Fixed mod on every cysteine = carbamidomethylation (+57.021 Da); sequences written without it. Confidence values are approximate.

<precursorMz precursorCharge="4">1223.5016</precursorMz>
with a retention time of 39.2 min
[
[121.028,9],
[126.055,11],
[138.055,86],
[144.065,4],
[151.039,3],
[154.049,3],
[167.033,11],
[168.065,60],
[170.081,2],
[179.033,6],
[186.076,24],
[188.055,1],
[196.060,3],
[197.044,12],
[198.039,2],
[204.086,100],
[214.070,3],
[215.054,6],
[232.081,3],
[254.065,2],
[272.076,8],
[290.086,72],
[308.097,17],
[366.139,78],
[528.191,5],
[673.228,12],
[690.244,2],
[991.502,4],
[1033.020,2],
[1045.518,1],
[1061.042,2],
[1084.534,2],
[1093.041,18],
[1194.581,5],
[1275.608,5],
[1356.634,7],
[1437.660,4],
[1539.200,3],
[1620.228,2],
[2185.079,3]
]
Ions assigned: none made
Potential peptides: none found
Measured neutral mass: 4889.977 Da

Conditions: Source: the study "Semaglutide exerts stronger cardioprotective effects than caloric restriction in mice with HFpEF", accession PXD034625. Sample origin: Mus musculus. Proteolytic enzyme: trypsin. The data were collected using HCD fragmentation.